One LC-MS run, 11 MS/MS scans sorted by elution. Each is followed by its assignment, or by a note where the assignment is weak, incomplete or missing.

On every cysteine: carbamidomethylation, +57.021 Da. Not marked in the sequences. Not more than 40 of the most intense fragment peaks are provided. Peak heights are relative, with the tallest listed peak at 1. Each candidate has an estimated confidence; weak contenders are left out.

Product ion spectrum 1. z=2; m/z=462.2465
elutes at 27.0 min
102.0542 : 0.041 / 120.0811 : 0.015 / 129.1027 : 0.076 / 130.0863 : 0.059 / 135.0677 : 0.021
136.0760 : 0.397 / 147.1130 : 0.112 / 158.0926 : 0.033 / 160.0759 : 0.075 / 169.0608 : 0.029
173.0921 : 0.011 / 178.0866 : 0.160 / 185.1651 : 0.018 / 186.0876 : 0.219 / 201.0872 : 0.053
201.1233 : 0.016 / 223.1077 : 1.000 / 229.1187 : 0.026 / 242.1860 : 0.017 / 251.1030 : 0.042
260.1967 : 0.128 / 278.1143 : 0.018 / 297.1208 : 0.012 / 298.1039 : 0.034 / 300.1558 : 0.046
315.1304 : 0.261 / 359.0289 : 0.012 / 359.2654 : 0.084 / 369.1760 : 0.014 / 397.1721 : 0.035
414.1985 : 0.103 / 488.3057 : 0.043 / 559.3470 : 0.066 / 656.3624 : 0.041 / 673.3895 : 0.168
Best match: SYNAEVLK [firm, 99%]
Annotation: Imm-E 102.0542 | y1-H2O 129.1027 | y1-NH3 130.0863 | Imm-Y 136.0760 | y1 147.1130 | internal NA-CO 158.0926 | internal AE-CO 173.0921 | internal NA 186.0876 | internal AE 201.0872 | internal EV-CO 201.1233 | a2 223.1077 | internal EV 229.1187 | y2-H2O 242.1860 | b2 251.1030 | y2 260.1967 | internal YN 278.1143 | internal NAE-H2O 297.1208 | internal AEV 300.1558 | internal NAE 315.1304 | y3 359.2654 | internal NAEV 414.1985 | y4 488.3057 | y5 559.3470 | y6-NH3 656.3624 | y6 673.3895

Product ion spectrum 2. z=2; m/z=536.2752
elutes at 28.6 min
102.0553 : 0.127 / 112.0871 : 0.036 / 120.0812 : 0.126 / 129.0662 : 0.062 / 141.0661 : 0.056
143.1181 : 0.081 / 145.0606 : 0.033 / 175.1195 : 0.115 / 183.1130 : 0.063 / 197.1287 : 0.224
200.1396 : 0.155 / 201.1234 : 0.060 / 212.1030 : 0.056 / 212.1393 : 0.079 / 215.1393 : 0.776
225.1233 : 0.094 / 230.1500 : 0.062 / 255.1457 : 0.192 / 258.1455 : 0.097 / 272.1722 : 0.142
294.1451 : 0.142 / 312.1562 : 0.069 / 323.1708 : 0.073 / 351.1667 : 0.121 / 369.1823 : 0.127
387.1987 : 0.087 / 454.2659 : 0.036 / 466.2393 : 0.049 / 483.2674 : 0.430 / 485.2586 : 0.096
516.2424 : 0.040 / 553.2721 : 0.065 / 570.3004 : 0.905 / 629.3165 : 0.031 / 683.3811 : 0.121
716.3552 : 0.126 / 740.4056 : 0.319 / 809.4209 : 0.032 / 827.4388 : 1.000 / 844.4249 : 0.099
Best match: NLQSIEPDR [fair, 80%]; alternatively NLQSIEDPR [speculative, 10%]
These differ by one swap of neighbours.
Annotation (first sequence): Imm-E 102.0553 | Imm-R-NH3 112.0871 | y1 175.1195 | a2 200.1396 | y3-H2O 369.1823 | y3 387.1987 | y4 516.2424 | y5 629.3165 | y6 716.3552 | y7 844.4249
Probable second peptide in the scan: ELSGISPNPR [z=2] - y2 272.1722 | y4 483.2674 | y5 570.3004 | y6 683.3811 | y7 740.4056 | y8 827.4388

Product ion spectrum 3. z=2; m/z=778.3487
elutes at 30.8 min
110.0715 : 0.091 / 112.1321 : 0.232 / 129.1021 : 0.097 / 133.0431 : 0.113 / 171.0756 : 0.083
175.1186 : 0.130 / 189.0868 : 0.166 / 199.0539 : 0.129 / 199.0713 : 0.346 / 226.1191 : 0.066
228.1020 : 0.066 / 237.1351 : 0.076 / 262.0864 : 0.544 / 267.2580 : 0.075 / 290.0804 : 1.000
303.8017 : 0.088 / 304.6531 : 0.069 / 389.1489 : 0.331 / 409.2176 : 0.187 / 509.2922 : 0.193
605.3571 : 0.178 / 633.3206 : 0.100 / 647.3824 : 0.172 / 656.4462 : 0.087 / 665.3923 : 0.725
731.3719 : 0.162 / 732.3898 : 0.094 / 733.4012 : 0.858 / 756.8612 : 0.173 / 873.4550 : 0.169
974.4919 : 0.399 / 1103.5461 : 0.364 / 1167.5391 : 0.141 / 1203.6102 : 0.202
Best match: CEVETGM[Oxidation]PQVAYR [good, 90%]
Annotation: a1 133.0431 | y1 175.1186 | internal PQ 226.1191 | a2 262.0864 | b2 290.0804 | b3 389.1489 | y3 409.2176 | y6 733.4012 | y8-CH4SO 873.4550 | y10-CH4SO 1103.5461 | y10 1167.5391

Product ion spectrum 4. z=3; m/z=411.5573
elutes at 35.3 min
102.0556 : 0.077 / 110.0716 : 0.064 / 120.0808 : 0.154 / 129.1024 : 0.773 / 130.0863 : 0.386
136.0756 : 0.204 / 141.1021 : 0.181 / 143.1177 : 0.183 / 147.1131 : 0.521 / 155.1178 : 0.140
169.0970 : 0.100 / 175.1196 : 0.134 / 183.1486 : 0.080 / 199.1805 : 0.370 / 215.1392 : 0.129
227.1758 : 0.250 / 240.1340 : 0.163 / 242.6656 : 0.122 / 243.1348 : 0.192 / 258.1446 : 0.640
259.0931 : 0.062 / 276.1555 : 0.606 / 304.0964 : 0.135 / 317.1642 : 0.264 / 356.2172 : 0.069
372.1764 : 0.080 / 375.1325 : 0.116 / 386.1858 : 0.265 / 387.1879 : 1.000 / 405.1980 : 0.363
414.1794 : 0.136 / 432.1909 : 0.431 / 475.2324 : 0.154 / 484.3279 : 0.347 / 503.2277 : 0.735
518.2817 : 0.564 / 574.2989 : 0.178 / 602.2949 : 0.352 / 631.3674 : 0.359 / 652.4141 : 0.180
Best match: KGMDAVLIEEK [firm, 99%]
Annotation: Imm-E 102.0556 | y1-H2O 129.1024 | y1-NH3 130.0863 | y1 147.1131 | b2-NH3 169.0970 | internal LI-CO 199.1805 | internal IE-CO 215.1392 | internal LI 227.1758 | internal IE 243.1348 | y2-H2O 258.1446 | internal EE 259.0931 | y2 276.1555 | internal GMD 304.0964 | b3 317.1642 | internal LIE 356.2172 | internal IEE 372.1764 | internal GMDA 375.1325 | y3-H2O 387.1879 | y3 405.1980 | b4-H2O 414.1794 | b4 432.1909 | a5 475.2324 | b5 503.2277 | y4 518.2817 | a6 574.2989 | b6 602.2949 | y5 631.3674

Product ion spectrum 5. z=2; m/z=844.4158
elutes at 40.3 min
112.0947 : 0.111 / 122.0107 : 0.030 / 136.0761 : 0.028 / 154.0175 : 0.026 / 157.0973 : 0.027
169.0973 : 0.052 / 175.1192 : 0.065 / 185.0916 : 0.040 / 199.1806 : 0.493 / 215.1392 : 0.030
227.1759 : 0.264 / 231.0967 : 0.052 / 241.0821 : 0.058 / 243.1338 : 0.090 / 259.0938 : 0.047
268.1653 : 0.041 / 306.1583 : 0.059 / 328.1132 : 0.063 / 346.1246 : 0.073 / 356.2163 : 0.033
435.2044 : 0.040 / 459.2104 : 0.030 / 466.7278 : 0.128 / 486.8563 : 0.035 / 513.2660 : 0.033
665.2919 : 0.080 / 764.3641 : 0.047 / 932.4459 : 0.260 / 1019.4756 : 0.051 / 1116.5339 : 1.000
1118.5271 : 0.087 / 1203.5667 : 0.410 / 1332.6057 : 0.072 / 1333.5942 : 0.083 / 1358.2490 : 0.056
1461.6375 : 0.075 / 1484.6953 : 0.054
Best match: LIEESPSPAVTEEMR [firm, 99%]
Annotation: internal SP-CO 157.0973 | internal PA 169.0973 | y1 175.1192 | internal SP 185.0916 | a2 199.1806 | internal IE-CO 215.1392 | b2 227.1759 | internal TE 231.0967 | internal EE-H2O 241.0821 | internal IE 243.1338 | internal EE 259.0938 | internal PAV 268.1653 | y2 306.1583 | internal EES-H2O 328.1132 | internal EES 346.1246 | b3 356.2163 | y3 435.2044 | internal IEES 459.2104 | y8 2+ 466.7278 | y5 665.2919 | y6 764.3641 | y8 932.4459 | y9 1019.4756 | y10 1116.5339 | y11 1203.5667 | y12 1332.6057 | y13 1461.6375

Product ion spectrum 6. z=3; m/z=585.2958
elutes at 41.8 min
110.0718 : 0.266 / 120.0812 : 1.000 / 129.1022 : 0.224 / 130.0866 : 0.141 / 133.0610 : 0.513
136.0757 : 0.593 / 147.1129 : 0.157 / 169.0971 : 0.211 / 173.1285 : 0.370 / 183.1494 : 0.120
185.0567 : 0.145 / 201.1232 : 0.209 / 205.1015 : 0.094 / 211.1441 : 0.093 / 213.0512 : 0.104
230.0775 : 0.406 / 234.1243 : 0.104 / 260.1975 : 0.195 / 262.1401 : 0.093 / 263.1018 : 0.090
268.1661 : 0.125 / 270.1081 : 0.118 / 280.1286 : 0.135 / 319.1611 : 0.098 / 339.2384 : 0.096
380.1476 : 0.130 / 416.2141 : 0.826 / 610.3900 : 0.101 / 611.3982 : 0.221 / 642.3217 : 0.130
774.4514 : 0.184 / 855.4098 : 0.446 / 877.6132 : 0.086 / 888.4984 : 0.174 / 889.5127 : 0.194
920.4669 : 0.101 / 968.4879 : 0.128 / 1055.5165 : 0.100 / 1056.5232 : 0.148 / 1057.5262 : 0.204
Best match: DNTPAVVHYEIVPGDK [good, 90%]
Annotation: Imm-H 110.0718 | y1-H2O 129.1022 | y1-NH3 130.0866 | Imm-Y 136.0757 | y1 147.1129 | b2-NH3 213.0512 | b2 230.0775 | y2 262.1401 | internal PAV 268.1661 | internal PGD 270.1081 | y3 319.1611 | y4 416.2141 | y8 920.4669 | y9 1057.5262

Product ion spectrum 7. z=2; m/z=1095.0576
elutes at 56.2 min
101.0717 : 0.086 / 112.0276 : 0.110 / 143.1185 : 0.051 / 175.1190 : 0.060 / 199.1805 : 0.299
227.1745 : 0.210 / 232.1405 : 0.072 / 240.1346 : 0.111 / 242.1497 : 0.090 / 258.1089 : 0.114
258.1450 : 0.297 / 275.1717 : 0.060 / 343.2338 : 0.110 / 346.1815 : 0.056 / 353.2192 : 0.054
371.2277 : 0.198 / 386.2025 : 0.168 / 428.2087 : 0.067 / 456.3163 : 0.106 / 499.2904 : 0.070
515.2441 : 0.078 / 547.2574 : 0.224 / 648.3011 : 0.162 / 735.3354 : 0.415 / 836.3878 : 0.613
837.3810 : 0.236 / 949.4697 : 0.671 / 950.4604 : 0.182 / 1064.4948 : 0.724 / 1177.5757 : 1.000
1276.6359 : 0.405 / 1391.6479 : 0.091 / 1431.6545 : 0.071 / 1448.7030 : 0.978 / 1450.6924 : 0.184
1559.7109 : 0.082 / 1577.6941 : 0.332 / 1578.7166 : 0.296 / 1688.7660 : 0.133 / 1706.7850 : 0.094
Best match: ILSGLQEGDVLDITSTSNNGR [firm, 99%]
Annotation: Imm-Q 101.0717 | y1 175.1190 | a2 199.1805 | b2 227.1745 | y2 232.1405 | internal LSG-H2O 240.1346 | internal LQ 242.1497 | internal QE 258.1089 | internal LSG 258.1450 | a4 343.2338 | y3 346.1815 | b4-H2O 353.2192 | b4 371.2277 | internal SGLQ 386.2025 | y5 547.2574 | y6 648.3011 | y7 735.3354 | y8 836.3878 | y9 949.4697 | y10 1064.4948 | y11 1177.5757 | y12 1276.6359 | y14-NH3 1431.6545 | y14 1448.7030 | y15-H2O 1559.7109 | y16-NH3 1688.7660

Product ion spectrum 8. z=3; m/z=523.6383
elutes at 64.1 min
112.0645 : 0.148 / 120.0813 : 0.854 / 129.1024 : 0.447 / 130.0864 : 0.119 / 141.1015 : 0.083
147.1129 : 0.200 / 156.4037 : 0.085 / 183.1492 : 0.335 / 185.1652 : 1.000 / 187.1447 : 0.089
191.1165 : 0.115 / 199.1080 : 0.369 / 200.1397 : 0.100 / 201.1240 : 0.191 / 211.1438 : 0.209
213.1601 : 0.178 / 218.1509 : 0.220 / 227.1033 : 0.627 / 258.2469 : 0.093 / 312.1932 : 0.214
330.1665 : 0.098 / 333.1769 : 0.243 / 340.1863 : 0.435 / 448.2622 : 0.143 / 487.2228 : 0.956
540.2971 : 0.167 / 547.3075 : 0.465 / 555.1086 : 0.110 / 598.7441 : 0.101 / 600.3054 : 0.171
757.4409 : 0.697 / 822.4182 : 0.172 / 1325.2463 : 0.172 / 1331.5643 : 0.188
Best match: VLPEIM[Oxidation]IPLTIDAK [good, 90%]
Annotation: y1-H2O 129.1024 | y1-NH3 130.0864 | y1 147.1129 | a2 185.1652 | y2-H2O 200.1397 | y2-NH3 201.1240 | b2 213.1601 | y2 218.1509 | internal PLT 312.1932 | internal TID 330.1665 | y3 333.1769 | internal LPE 340.1863 | internal PEIM[Oxidation] 487.2228 | y5 547.3075 | internal PEIM[Oxidation]I 600.3054 | y7 757.4409

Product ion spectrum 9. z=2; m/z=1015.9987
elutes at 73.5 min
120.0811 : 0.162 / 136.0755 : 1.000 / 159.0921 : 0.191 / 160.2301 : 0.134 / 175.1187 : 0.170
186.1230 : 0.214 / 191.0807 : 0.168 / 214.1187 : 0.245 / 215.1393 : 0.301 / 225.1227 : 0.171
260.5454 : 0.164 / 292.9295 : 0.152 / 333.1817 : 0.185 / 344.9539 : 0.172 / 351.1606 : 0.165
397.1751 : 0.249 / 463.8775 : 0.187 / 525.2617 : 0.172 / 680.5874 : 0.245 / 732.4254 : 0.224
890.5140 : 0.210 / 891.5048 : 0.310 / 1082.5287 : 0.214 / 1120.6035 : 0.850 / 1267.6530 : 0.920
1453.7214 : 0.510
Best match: ELGDYWFETGTPTFLVR [good, 90%]
Annotation: Imm-F 120.0811 | Imm-Y 136.0755 | Imm-W 159.0921 | y1 175.1187 | a2 215.1393 | b2-H2O 225.1227 | b4-H2O 397.1751 | y8 890.5140 | y10 1120.6035 | y11 1267.6530 | y12 1453.7214

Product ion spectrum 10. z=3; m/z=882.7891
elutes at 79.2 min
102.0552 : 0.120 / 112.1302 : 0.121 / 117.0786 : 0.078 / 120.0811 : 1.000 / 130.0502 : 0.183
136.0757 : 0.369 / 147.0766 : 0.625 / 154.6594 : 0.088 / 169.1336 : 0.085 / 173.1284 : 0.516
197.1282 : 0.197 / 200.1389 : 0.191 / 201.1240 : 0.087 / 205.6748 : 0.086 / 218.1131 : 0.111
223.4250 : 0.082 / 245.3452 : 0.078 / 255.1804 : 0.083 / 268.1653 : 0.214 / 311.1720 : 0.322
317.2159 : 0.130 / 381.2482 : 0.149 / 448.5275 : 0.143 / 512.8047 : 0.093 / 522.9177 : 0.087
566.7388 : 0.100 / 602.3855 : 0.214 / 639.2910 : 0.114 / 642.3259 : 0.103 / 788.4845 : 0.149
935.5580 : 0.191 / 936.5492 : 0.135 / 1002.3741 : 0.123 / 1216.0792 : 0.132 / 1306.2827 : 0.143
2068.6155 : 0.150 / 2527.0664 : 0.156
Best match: TVPVNMSLGGSYGTEFAFSVLTAAVK [tentative, 60%]; alternatively none of these [tentative, 40%]
Annotation: Imm-E 102.0552 | Imm-F 120.0811 | Imm-Y 136.0757 | a2 173.1284 | b2 201.1240 | internal PVN 311.1720 | y3 317.2159 | y6 602.3855 | b6 642.3259 | y8 788.4845 | y9 935.5580

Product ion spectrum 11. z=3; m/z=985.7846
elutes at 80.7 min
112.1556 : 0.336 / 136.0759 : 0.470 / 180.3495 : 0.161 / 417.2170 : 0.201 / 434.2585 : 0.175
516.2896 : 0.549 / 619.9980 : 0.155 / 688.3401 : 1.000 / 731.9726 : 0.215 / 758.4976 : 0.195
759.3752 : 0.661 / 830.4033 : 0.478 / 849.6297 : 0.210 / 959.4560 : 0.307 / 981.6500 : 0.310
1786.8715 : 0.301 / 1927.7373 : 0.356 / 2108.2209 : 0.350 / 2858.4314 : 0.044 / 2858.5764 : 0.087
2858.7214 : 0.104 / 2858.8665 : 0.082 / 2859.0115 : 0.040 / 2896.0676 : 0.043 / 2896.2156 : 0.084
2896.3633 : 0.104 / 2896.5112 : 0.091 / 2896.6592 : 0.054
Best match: LEGINMSEVEYIIECSEEAAGDVNQR [tentative, 60%]; alternatively none of these [tentative, 40%]
Annotation: Imm-Y 136.0759 | y3 417.2170 | y4 516.2896 | y6 688.3401 | y7 759.3752 | y8 830.4033 | y9 959.4560

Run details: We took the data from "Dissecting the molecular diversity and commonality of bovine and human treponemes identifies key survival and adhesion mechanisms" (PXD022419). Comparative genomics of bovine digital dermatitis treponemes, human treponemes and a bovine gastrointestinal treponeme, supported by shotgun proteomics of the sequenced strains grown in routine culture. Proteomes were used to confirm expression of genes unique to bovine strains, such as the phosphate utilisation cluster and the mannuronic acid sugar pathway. Digest: trypsin. These spectra were measured on Q Exactive.